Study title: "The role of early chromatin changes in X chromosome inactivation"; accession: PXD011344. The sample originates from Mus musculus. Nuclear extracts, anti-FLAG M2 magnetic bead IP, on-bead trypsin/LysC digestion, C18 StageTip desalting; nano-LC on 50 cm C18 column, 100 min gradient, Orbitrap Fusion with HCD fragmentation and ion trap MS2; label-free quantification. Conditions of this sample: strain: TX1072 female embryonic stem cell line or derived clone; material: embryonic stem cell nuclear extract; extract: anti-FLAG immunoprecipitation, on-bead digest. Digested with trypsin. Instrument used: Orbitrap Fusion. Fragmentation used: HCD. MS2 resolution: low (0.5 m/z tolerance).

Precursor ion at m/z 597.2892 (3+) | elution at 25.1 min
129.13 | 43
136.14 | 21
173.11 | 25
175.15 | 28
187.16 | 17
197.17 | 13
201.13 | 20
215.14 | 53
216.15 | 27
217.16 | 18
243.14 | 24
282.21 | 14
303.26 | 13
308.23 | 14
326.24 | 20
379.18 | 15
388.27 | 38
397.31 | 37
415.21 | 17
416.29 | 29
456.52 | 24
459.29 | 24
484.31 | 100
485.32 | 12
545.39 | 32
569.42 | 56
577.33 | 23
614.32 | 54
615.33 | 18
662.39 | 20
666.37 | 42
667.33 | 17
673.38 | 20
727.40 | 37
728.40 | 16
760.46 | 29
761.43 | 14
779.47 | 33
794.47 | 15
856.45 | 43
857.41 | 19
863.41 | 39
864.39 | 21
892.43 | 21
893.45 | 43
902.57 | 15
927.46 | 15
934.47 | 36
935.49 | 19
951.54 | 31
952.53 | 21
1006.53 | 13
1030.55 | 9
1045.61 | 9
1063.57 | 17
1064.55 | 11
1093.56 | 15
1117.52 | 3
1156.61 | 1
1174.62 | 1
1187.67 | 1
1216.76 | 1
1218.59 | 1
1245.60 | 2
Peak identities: 175.15 [y1] | 303.26 [y2] | 416.29 [y3] | 545.39 [y4] | 673.38 [y5] | 760.46 [y6] | 863.41 [y7] | 934.47 [y8] | 1063.57 [y9] | 243.14 [b4²⁺] | 614.32 [b5] | 727.40 [b6] | 856.45 [b7] | 927.46 [b8] | 1030.55 [b9] | 1117.52 [b10] | 1245.60 [b11] | 615.33 [b5 13C] | 728.40 [b6 13C] | 761.43 [y6 13C] | 857.41 [b7 13C] | 864.39 [y7 13C] | 935.49 [y8 13C] | 1064.55 [y9 13C]
Putative peptide: AREQELEACSQELQR (0.99)
Formula: C71H120N24O28S
Cleavages seen: 11 of 14
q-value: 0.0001
Measured neutral mass: 1788.846 Da
Order taken from the database: A1-Q4